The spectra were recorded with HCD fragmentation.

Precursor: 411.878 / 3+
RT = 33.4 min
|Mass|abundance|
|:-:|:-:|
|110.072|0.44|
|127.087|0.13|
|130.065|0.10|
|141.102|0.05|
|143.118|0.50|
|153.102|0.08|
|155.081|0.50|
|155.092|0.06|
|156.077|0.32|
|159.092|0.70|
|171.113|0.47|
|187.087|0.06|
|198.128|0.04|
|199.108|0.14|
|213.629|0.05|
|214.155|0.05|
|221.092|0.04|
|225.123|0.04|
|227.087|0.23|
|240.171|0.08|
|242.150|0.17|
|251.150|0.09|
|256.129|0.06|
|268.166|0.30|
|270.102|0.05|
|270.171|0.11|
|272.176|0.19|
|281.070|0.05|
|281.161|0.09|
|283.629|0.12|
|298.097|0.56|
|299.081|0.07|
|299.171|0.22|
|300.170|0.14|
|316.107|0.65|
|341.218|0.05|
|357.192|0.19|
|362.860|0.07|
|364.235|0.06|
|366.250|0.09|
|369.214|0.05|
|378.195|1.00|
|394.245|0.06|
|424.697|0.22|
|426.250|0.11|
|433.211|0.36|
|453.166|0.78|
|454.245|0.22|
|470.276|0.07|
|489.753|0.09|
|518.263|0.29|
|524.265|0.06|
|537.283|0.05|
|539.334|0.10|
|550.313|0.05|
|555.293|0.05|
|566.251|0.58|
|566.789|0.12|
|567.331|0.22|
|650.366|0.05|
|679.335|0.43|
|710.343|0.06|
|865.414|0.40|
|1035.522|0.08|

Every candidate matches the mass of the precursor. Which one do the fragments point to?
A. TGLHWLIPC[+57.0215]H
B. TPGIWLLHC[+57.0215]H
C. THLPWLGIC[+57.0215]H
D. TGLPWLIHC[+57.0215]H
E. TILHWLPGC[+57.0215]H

Candidate B. Matched b and y ions: 3 for A, 17 for B, 3 for C, 12 for D and 3 for E.

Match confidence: secure
Fragment annotation:
- immonium H, 110.072
- internal PG-CO, 127.087
- internal PG, 155.081
- y1, 156.077
- immonium W, 159.092
- a2, 171.113
- b2, 199.108
- y3++, 227.087
- internal LH, 251.150
- b3, 256.129
- internal PGI, 268.166
- internal IW-CO, 272.176
- y4++, 283.629
- y2-H2O, 298.097
- internal IW, 300.170
- y2, 316.107
- a4, 341.218
- internal GIW, 357.192
- internal LLH, 364.235
- b4, 369.214
- y9+++, 378.195
- y6++, 433.211
- y3, 453.166
- internal PGIW, 454.245
- internal GIWL, 470.276
- y7++, 489.753
- y8++, 518.263
- internal LLHC[+57.0215], 524.265
- b5-H2O, 537.283
- internal WLLH, 550.313
- b5, 555.293
- y4, 566.251
- y9++, 566.789
- internal PGIWL, 567.331
- b6-H2O, 650.366
- y5, 679.335
- y6, 865.414
- y8, 1035.522